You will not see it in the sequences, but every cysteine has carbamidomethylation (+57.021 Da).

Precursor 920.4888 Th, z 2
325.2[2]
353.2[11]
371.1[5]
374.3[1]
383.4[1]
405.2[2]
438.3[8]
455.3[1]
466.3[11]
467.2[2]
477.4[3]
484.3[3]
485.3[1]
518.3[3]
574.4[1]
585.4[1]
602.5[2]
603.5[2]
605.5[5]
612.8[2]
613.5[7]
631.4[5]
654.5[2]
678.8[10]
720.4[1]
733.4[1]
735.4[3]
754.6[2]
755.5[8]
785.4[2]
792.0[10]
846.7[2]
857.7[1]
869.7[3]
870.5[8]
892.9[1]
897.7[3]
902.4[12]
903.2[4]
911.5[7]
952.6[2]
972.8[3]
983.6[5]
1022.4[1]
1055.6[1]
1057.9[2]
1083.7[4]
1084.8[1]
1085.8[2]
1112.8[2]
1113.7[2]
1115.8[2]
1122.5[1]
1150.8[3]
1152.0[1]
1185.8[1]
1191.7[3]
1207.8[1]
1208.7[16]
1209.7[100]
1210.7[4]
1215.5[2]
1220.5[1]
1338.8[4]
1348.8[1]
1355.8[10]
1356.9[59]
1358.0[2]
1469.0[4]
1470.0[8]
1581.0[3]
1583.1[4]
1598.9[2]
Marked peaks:
* 353.2 = b3-18
* 371.1 = b3
* 466.3 = b4-18
* 477.4 = y4
* 484.3 = b4
* 605.5 = y10^2+
* 631.4 = b5
* 678.8 = y11^2+
* 735.4 = y12^2+
* 755.5 = y6
* 792.0 = y13^2+
* 870.5 = y7
* 911.5 = precursor-18^2+
* 983.6 = y8
* 1191.7 = y10-18
* 1209.7 = y10
* 1210.7 = y10 iso1
* 1338.8 = y11-18
* 1356.9 = y11
* 1358.0 = y11 iso1
* 1598.9 = b13
Ranking:
1. EQLIFPEIDYDK[Label:13C(6)15N(2)]VSK[Label:13C(6)15N(2)] - 0.99
Mods: a heavy SILAC label on K12 and a heavy SILAC label on K15 | Chemical formula: C72[13C]12H130N14[15N]4O27 | Matched intensity: 64% | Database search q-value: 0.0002 | From protein: Large ribosomal subunit protein uL5 (rplE, A6QJ80) | Position in protein: 134-148 | Taxon: Staphylococcus aureus | Measured neutral mass: 1838.963 Da

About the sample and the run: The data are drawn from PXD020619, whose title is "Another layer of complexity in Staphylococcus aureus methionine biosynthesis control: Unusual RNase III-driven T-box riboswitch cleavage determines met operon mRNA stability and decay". The sample is from Staphylococcus aureus subsp. aureus str. Newman. The sample: strain: Newman; material: cells; medium: chemically defined medium without methionine; treatment: methionine addition after methionine deprivation; dose: 10 mM methionine. The protease here was trypsin. Fragment masses are of low resolution, good to about 0.5 m/z.